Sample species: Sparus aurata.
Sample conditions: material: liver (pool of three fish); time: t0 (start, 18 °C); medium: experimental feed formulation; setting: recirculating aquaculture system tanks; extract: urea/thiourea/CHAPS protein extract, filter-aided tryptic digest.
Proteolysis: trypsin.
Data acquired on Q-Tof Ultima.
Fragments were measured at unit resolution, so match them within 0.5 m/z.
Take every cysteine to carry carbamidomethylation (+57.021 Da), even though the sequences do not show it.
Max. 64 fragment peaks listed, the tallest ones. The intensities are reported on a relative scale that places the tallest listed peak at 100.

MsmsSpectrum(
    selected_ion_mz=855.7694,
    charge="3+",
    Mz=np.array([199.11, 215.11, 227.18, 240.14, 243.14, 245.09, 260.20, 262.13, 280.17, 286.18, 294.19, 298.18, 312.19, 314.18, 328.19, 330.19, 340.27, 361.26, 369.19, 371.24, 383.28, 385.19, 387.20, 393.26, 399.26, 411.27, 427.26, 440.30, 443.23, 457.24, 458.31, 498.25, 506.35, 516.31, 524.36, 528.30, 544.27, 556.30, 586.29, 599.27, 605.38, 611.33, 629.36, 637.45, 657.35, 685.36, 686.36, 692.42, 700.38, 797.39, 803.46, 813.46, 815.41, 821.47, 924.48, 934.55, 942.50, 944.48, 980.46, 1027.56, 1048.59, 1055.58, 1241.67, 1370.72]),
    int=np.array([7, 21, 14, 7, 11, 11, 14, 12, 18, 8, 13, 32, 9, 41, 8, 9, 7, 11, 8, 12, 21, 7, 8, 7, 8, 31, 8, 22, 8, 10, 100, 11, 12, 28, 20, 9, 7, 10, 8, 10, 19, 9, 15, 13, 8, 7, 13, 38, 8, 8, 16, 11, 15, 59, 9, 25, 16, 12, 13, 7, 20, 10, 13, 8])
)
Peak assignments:
ion	m/z
y4	458.31
y7	821.47
b3	314.18
y6	692.42
y7^2	411.27
y8	934.55
y4-H2O	440.30
b2	215.11
y9	1048.59
y5	605.38
y7-H2O or y14-H2O^2	803.46
b8	942.50
y2	260.20
b11	1241.67
y2-NH3	243.14
b7	813.46
y3	361.26
b5	556.30
b9	1055.58
b9^2 or a5	528.30
b8-H2O	924.48
a4	399.26
b4	427.26
b12	1370.72
a3	286.18
a6	657.35
b6	685.36
a9	1027.56
ID: VDVIEEKELADEFNIESFPTLK
How sure: very high
Other candidates: none
Modified residues: none
Elemental formula: C116H181N25O40
Theoretical neutral mass: 2564.2898 Da
Explained intensity: 56%
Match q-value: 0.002
Organism: Sparus aurata
Observed mass: 2564.286 Da
Order taken from the database: V1-D2, A10-D11, L21-K22